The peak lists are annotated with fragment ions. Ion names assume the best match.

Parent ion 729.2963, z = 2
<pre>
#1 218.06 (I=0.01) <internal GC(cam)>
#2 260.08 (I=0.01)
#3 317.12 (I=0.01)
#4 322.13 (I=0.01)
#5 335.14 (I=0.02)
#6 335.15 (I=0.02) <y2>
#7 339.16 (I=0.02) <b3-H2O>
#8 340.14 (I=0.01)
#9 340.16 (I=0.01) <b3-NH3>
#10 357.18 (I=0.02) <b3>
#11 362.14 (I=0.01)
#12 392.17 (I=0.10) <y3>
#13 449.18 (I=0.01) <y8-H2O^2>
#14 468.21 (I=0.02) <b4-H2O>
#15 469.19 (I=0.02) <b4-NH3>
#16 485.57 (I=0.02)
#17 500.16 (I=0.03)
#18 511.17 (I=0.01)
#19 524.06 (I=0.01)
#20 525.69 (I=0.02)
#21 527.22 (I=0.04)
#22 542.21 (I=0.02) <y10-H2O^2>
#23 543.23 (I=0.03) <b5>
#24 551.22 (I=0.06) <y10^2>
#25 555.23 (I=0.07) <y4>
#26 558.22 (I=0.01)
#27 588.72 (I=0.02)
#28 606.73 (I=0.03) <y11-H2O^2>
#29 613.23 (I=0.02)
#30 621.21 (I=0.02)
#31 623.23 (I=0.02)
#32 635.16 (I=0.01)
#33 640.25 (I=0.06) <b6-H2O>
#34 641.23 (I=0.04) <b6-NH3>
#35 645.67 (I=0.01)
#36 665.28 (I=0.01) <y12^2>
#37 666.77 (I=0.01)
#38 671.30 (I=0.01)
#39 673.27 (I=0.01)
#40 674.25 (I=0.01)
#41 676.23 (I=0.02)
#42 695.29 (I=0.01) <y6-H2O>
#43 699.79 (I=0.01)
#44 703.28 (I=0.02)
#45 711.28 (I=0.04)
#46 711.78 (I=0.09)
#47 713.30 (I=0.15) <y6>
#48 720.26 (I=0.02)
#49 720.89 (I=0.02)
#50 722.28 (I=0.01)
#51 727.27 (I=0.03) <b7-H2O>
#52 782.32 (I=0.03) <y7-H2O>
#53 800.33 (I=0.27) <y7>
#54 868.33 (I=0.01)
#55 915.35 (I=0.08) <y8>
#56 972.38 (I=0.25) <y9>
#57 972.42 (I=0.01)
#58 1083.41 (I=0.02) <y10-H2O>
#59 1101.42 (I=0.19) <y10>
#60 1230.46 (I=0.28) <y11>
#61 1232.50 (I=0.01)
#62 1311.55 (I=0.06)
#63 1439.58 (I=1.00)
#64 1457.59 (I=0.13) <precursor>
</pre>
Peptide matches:
- QVEEGDSGTYGC(cam)R (99%)
PTMs: carbamidomethylation on C12 | Calculated monoisotopic mass: 1456.5889 Da | Intensity explained: 54% | Precursor neutral mass: 1456.578 Da

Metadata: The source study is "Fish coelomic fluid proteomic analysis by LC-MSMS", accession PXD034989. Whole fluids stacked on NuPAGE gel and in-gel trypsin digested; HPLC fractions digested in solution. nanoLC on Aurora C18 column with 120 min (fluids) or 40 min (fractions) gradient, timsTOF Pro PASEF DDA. Protease: trypsin. Instrument: timsTOF Pro.